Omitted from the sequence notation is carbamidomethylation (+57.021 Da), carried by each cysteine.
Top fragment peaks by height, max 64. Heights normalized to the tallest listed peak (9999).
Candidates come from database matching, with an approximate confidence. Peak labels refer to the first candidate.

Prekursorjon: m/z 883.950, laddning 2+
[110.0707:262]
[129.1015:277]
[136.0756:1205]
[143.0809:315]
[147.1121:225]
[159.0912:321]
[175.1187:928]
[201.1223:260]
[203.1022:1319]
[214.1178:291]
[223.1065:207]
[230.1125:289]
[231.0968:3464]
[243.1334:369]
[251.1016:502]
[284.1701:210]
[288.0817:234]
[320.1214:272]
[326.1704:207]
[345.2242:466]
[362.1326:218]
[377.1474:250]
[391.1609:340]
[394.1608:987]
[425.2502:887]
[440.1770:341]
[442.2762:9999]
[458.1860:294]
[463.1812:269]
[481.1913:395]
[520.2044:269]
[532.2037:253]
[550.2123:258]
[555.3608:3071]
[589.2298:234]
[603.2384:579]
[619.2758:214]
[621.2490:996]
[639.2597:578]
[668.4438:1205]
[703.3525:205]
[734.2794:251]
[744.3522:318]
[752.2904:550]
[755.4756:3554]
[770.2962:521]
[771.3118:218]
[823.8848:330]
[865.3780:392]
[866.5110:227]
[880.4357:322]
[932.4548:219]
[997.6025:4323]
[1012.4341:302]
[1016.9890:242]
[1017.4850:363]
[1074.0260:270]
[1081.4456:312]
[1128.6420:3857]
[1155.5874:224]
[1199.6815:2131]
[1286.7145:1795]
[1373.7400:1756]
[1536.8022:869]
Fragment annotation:
- 175.1187: y1
- 345.2242: y3
- 442.2762: y4
- 555.3608: y5
- 668.4438: y6
- 755.4756: y7
- 997.6025: y9
- 1128.6420: y10
- 1199.6815: y11
- 1286.7145: y12
- 1373.7400: y13
- 1536.8022: y14
- 231.0968: b2
- 394.1608: b3
- 481.1913: b4
- 639.2597: b6
- 770.2962: b7
- 1012.4341: b9
- 425.2502: y4-17
- 866.5110: y8-18
- 463.1812: b4-18
- 550.2123: b5-18
- 621.2490: b6-18
- 752.2904: b7-18
- 865.3780: b8-18
- 1081.4456: b10-18
- 203.1022: a2
- 201.1223: int. SL
- 223.1065: int. YS-28
- 243.1334: int. LE
- 251.1016: int. YS
- 377.1474: int. SSAM
- 136.0756: imm. Y
Proposed peptide: TQ(deam)YSSAMLESLLPGIR
Confidence: 99%
Mods: deamidation on Q2; Formula: C77H127N19O26S

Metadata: Organism(s): Homo sapiens. Digestion protease: trypsin. The experiment used HCD for fragmentation.